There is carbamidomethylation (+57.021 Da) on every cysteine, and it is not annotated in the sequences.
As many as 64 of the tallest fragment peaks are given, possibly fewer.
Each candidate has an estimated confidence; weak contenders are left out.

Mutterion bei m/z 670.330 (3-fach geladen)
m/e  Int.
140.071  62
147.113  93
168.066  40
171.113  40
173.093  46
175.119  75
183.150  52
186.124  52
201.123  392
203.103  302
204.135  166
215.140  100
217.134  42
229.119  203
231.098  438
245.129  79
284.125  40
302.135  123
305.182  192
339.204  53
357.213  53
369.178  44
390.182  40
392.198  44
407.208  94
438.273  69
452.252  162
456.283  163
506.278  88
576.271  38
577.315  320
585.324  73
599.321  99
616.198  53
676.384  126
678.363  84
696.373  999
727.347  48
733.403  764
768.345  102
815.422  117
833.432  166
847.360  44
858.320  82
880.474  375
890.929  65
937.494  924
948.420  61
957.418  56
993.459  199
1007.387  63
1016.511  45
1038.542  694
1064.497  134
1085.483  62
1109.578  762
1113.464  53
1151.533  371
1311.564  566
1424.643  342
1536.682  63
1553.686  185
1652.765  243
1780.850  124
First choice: DLKVEICSACHPFFTGK
Estimated probability: 75%
Not ruled out: DIKVEICSACHPFFTGK (prob. 25%)
Assigned peaks for the leading candidate: 147.113 = y1; 186.124 = y2-H2O; 201.123 = a2; 204.135 = y2; 217.134 = int(PF-CO); 229.119 = b2; 245.129 = int(PF); 305.182 = y3; 339.204 = b3-H2O; 357.213 = b3; 392.198 = int(PFF); 438.273 = b4-H2O; 452.252 = y4; 456.283 = b4; 576.271 = y10²⁺; 585.324 = b5; 599.321 = y5; 678.363 = y6-H2O; 696.373 = y6; 768.345 = y13-H2O²⁺; 815.422 = y7-H2O; 833.432 = y7; 890.929 = y15²⁺; 993.459 = y8; 1016.511 = b9; 1064.497 = y9; 1151.533 = y10; 1311.564 = y11; 1424.643 = y12; 1553.686 = y13; 1652.765 = y14; 1780.850 = y15
Further peaks fit a co-eluting peptide: TEATGFGVAVTMR (2+, m/z 670.34): 175.119 = y1; 231.098 = b2; 302.135 = b3; 407.208 = y3; 506.278 = y4; 577.315 = y5; 676.384 = y6; 733.403 = y7; 880.474 = y8; 937.494 = y9; 1038.542 = y10; 1109.578 = y11

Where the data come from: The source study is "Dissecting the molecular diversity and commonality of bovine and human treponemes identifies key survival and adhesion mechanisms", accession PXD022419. Sample details: organism: Treponema phagedenis; material: cell pellet. The proteins underwent trypsin digestion. The measurements were made on Q Exactive.